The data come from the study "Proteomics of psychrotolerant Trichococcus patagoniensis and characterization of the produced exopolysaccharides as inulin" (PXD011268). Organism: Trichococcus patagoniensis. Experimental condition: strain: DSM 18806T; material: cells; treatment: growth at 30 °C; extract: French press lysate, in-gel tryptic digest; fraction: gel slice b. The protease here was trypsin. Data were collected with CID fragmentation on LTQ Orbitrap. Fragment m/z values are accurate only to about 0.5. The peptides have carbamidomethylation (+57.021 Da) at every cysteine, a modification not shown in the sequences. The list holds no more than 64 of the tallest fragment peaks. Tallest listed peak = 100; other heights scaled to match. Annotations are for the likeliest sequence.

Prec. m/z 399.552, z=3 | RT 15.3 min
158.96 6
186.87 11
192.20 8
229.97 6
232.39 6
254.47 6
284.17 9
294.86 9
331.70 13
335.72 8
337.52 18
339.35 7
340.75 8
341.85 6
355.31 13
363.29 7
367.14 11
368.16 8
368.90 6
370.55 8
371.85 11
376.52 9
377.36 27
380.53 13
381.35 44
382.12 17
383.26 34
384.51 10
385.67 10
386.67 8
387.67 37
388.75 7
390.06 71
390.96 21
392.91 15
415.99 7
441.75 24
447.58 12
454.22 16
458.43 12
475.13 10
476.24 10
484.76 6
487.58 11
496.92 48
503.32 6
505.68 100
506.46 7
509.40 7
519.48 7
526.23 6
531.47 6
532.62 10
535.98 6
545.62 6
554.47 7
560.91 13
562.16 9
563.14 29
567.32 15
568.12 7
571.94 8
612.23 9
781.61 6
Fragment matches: 158.96 = a2, 186.87 = b2, 192.20 = y3 2+, 284.17 = y5 2+, 340.75 = y6 2+, 383.26 = y3, 441.75 = y8 2+, 454.22 = y4, 496.92 = y9-H2O 2+, 505.68 = y9 2+, 563.14 = y10 2+, 567.32 = y5, 568.12 = y5 M+1, 612.23 = b6-H2O, 781.61 = y7
First choice: ADQTTIIAAHR
Confidence: 99%
Precursor neutral mass: 1195.634 Da
Order taken from the database: A9-R11